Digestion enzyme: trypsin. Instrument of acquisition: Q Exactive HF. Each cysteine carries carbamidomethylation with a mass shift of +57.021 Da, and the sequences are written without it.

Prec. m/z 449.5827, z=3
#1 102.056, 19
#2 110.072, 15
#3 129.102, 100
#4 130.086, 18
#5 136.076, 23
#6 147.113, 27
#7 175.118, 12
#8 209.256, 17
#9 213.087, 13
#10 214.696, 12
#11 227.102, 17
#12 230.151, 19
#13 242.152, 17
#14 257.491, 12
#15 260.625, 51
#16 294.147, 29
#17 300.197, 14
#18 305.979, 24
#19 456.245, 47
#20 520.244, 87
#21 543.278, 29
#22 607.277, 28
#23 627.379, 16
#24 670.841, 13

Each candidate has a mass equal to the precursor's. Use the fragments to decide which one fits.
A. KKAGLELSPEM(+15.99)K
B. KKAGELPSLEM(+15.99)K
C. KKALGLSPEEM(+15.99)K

Option A, KKAGLELSPEM(+15.99)K. Compare the matched b and y ions: 7 for A, 4 for B and 3 for C.

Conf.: 99%
Assigned peaks:
  129.102 b2++
  520.244 y4
  260.625 y4++
  456.245 y4-CH4SO
  543.278 y5-CH4SO
  294.147 y2
  607.277 y5
  147.113 y1
  102.056 imm E
  230.151 y2-CH4SO
  130.086 y1-NH3
  227.102 internal-PE
  242.152 internal-AGL
  627.379 b6